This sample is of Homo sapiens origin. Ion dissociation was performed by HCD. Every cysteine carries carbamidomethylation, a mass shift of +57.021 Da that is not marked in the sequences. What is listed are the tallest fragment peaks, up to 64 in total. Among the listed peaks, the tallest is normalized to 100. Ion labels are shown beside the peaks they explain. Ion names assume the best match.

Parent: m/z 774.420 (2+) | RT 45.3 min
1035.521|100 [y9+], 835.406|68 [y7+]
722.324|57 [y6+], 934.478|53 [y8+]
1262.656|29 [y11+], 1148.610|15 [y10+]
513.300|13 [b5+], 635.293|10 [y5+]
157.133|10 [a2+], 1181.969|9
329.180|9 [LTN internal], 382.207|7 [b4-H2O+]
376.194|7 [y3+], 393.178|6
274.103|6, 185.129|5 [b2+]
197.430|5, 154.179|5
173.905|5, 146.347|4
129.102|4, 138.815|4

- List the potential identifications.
  ALTNLTVLSMQSNR
Estimated confidence: strong
Lower-ranked matches: none in contention

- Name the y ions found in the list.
  y3, y5, y6, y7, y8, y9, y10 and y11.

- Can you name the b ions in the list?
  b2 and b5.

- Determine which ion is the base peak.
  It is y9+ at m/z 1035.521: the last 9 residues (TVLSMQSNR), charge 1+.